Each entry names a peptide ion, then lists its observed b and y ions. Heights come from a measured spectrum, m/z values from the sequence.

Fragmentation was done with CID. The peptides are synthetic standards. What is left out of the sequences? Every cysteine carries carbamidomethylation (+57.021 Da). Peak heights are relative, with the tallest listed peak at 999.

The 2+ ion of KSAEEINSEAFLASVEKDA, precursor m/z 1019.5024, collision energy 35
287.17 : 1 "b3+"
333.18 : 57 "y3+"
416.21 : 19 "b4+"
462.22 : 109 "y4+"
490.26 : 9 "y9++"
530.25 : 28 "b10++"
545.26 : 56 "b5+"
561.29 : 57 "y5+"
590.30 : 23 "y11++"
603.79 : 33 "b11++"
648.32 : 224 "y6+"
658.34 : 111 "b6+"
660.33 : 26 "b12++"
695.85 : 20 "b13++"
719.36 : 221 "y7+"
739.36 : 29 "b14++"
747.38 : 16 "y14++"
772.38 : 103 "b7+"
832.44 : 238 "y8+"
859.42 : 72 "b8+"
876.42 : 27 "y16++"
917.47 : 51 "b17++"
955.45 : 135 "y18++"
974.98 : 999 "b18++"
979.51 : 201 "y9+"
988.46 : 235 "b9+"
1050.55 : 166 "y10+"
1059.50 : 135 "b10+"
1179.59 : 85 "y11+"
1206.56 : 194 "b11+"
1266.62 : 178 "y12+"
1319.65 : 264 "b12+"
1380.66 : 257 "y13+"
1390.68 : 346 "b13+"
1477.72 : 107 "b14+"
1493.75 : 117 "y14+"
1576.79 : 170 "b15+"
1622.79 : 55 "y15+"
1705.83 : 149 "b16+"
1751.83 : 25 "y16+"
1822.87 : 26 "y17+"
1909.90 : 45 "y18+"

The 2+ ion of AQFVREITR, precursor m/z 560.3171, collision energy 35
175.12 : 503 "y1+"
200.10 : 467 "b2+"
276.17 : 232 "y2+"
337.70 : 71 "y5++"
347.17 : 411 "b3+"
366.20 : 7 "b6++"
387.24 : 132 "y6++"
389.25 : 999 "y3+"
422.74 : 14 "b7++"
446.24 : 62 "b4+"
460.77 : 417 "y7++"
473.26 : 27 "b8++"
518.29 : 629 "y4+"
524.80 : 68 "y8++"
602.34 : 333 "b5+"
674.39 : 46 "y5+"
731.38 : 846 "b6+"
773.46 : 62 "y6+"
844.47 : 527 "b7+"
920.53 : 91 "y7+"
945.52 : 760 "b8+"

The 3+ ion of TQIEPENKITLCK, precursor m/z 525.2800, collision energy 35
147.11 : 1 "y1+"
154.08 : 1 "y2++"
210.62 : 1 "y3++"
230.11 : 138 "b2+"
261.14 : 2 "y4++"
307.14 : 15 "y2+"
317.68 : 3 "y5++"
343.20 : 26 "b3+"
381.73 : 3 "y6++"
420.23 : 9 "y3+"
472.24 : 24 "b4+"
503.27 : 8 "y8++"
521.28 : 2 "y4+"
569.29 : 4 "b5+"
577.81 : 4 "b10++"
616.32 : 141 "y10++"
634.35 : 20 "b11++"
634.36 : 20 "y5+"
672.86 : 999 "y11++"
698.34 : 12 "b6+"
714.36 : 3 "b12++"
736.89 : 9 "y12++"
762.45 : 1 "y6+"
812.38 : 2 "b7+"
876.50 : 5 "y7+"
940.47 : 4 "b8+"
1005.54 : 1 "y8+"
1053.56 : 1 "b9+"
1102.59 : 8 "y9+"
1154.61 : 1 "b10+"
1231.64 : 1 "y10+"
1267.69 : 1 "b11+"

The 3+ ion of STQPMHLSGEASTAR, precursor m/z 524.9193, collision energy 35
174.11 : 1 "y3++"
175.12 : 3 "y1+"
189.09 : 32 "b2+"
217.62 : 2 "y4++"
246.16 : 8 "y2+"
253.14 : 6 "y5++"
317.15 : 18 "b3+"
341.65 : 4 "b6++"
346.17 : 5 "y7++"
347.20 : 26 "y3+"
389.69 : 31 "y8++"
398.19 : 10 "b7++"
434.24 : 83 "y4+"
441.71 : 28 "b8++"
446.23 : 16 "y9++"
470.22 : 10 "b9++"
505.27 : 72 "y5+"
534.74 : 27 "b10++"
545.24 : 5 "b5+"
570.26 : 72 "b11++"
580.28 : 12 "y11++"
613.78 : 21 "b12++"
628.81 : 999 "y12++"
634.32 : 12 "y6+"
664.30 : 19 "b13++"
682.30 : 6 "b6+"
691.34 : 49 "y7+"
692.84 : 348 "y13++"
699.82 : 4 "b14++"
743.36 : 4 "y14++"
778.37 : 42 "y8+"
795.38 : 3 "b7+"
882.41 : 8 "b8+"
891.45 : 7 "y9+"
939.44 : 3 "b9+"
1028.51 : 1 "y10+"
1068.48 : 4 "b10+"
1139.52 : 1 "b11+"

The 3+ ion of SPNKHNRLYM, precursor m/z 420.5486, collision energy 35
150.06 : 144 "y1+"
185.09 : 52 "b2+"
214.12 : 2 "b4++"
282.65 : 59 "b5++"
291.66 : 14 "y4++"
299.14 : 7 "b3+"
313.12 : 73 "y2+"
339.67 : 42 "b6++"
348.68 : 17 "y5++"
417.21 : 1 "y6++"
426.21 : 12 "y3+"
427.23 : 14 "b4+"
474.26 : 186 "b8++"
481.26 : 58 "y7++"
538.28 : 458 "y8++"
555.79 : 999 "b9++"
582.31 : 33 "y4+"
678.33 : 3 "b6+"
696.35 : 107 "y5+"
833.41 : 23 "y6+"
834.43 : 16 "b7+"
961.50 : 1 "y7+"

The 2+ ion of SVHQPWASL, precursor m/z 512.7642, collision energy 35
187.11 : 21 "b2+"
219.13 : 587 "y2+"
275.14 : 1 "b5++"
290.17 : 121 "y3+"
324.17 : 53 "b3+"
368.18 : 15 "b6++"
403.70 : 121 "b7++"
419.71 : 7 "y7++"
447.22 : 782 "b8++"
452.23 : 208 "b4+"
469.25 : 15 "y8++"
476.25 : 456 "y4+"
549.28 : 23 "b5+"
573.30 : 181 "y5+"
701.36 : 40 "y6+"
735.36 : 374 "b6+"
806.39 : 999 "b7+"
838.42 : 63 "y7+"
893.43 : 217 "b8+"

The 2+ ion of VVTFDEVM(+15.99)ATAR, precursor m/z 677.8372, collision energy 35
199.14 : 43 "b2+"
246.16 : 103 "y2+"
300.19 : 87 "b3+"
347.20 : 116 "y3+"
397.20 : 8 "y7++"
418.24 : 232 "y4+"
447.26 : 49 "b4+"
454.71 : 18 "y8++"
528.24 : 39 "y9++"
562.29 : 103 "b5+"
565.28 : 329 "y5+"
578.77 : 999 "y10++"
628.30 : 144 "y11++"
664.34 : 218 "y6+"
691.33 : 58 "b6+"
790.40 : 140 "b7+"
793.39 : 226 "y7+"
908.41 : 530 "y8+"
937.43 : 112 "b8+"
1008.47 : 95 "b9+"
1055.48 : 297 "y9+"
1109.52 : 153 "b10+"
1156.53 : 624 "y10+"
1180.56 : 42 "b11+"
1255.60 : 2 "y11+"

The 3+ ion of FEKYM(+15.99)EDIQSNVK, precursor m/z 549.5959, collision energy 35
203.11 : 3 "b3++"
246.18 : 21 "y2+"
277.12 : 162 "b2+"
288.16 : 60 "y5++"
344.70 : 76 "y6++"
358.16 : 45 "b5++"
360.22 : 27 "y3+"
402.22 : 17 "y7++"
405.21 : 45 "b3+"
422.68 : 75 "b6++"
447.26 : 454 "y4+"
466.74 : 32 "y8++"
480.19 : 686 "b7++"
536.74 : 325 "b8++"
540.26 : 350 "y9++"
568.28 : 58 "b4+"
575.31 : 901 "y5+"
600.77 : 172 "b9++"
621.79 : 41 "y10++"
644.28 : 41 "b10++"
685.83 : 999 "y11++"
688.40 : 344 "y6+"
701.30 : 43 "b11++"
715.31 : 75 "b5+"
750.36 : 450 "y12++"
750.84 : 450 "b12++"
803.43 : 117 "y7+"
844.35 : 68 "b6+"
932.47 : 79 "y8+"
959.38 : 198 "b7+"
1072.47 : 59 "b8+"
1079.50 : 2 "y9+"
1200.52 : 1 "b9+"
1242.57 : 2 "y10+"
1287.56 : 3 "b10+"

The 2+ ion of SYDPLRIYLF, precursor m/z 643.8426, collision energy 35
251.10 : 88 "b2+"
279.17 : 205 "y2+"
356.21 : 1 "y5++"
366.13 : 186 "b3+"
412.76 : 3 "y6++"
423.23 : 9 "b7++"
442.23 : 60 "y3+"
461.28 : 112 "y7++"
463.18 : 11 "b4+"
504.76 : 142 "b8++"
518.79 : 79 "y8++"
555.32 : 60 "y4+"
561.30 : 999 "b9++"
576.27 : 30 "b5+"
600.33 : 16 "y9++"
711.42 : 62 "y5+"
732.37 : 148 "b6+"
824.50 : 12 "y6+"
845.45 : 197 "b7+"
921.56 : 382 "y7+"
1008.51 : 381 "b8+"
1036.58 : 247 "y8+"
1121.60 : 362 "b9+"
1199.65 : 1 "y9+"

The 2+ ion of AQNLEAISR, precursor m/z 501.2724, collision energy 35
175.12 : 37 "y1+"
200.10 : 294 "b2+"
262.15 : 361 "y2+"
288.16 : 9 "y5++"
314.15 : 117 "b3+"
375.24 : 133 "y3+"
401.72 : 17 "y7++"
427.23 : 285 "b4+"
446.27 : 285 "y4+"
465.75 : 63 "y8++"
556.27 : 133 "b5+"
575.31 : 528 "y5+"
627.31 : 82 "b6+"
688.40 : 218 "y6+"
740.39 : 196 "b7+"
802.44 : 999 "y7+"
827.43 : 37 "b8+"